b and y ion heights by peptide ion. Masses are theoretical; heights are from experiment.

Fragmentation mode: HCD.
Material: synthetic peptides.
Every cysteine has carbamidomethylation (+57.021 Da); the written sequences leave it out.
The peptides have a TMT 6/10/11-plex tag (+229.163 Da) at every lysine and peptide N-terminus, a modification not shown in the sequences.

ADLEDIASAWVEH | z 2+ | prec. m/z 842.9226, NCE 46
156.077 729 y1
285.119 50 y2
301.207 100 b1
384.188 20 y3
416.234 460 b2
529.318 150 b3
658.361 170 b4
773.388 999 b5
886.472 130 b6
957.509 90 b7
1044.541 60 b8
1115.578 10 b9

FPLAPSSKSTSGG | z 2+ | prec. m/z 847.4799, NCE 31
377.239 999 b1
474.291 60 b2
518.777 70 y9^2
554.296 50 y10^2
587.375 150 b3
643.897 60 b8^2
658.413 330 b4
659.364 140 y12^2
687.413 70 b9^2
737.937 80 b10^2
765.430 50 y6
781.453 100 b11^2
809.964 50 b12^2
842.497 30 b6
852.462 50 y7
939.494 50 y8
1036.547 559 y9
1107.584 160 y10
1220.668 40 y11
1317.721 599 y12

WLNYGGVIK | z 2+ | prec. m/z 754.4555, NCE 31
376.276 969 y1
416.250 999 b1
489.360 430 y2
529.334 699 b2
643.377 689 b3
702.471 779 y5
806.440 450 b4
863.461 150 b5
865.534 559 y6
979.577 849 y7
1019.551 539 b7
1092.661 889 y8
1132.635 539 b8

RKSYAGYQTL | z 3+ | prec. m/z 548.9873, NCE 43
132.102 370 y1
193.639 10 b1^2
233.150 270 y2
372.268 20 b2^2
386.271 50 b1
415.784 40 b3^2
497.316 110 b4^2
532.834 180 b5^2
561.345 999 b6^2
642.877 410 b7^2
706.906 160 b8^2
1121.683 40 b6
1284.746 20 b7

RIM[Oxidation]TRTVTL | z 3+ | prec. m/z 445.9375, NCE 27
132.102 999 y1
193.639 235 b1^2
233.150 905 y2
250.181 35 b2^2
323.699 24 b3^2
332.218 59 y3
374.223 35 b4^2
433.266 35 y4
452.273 35 b5^2
589.367 247 y5
602.855 47 b8^2
690.414 47 y6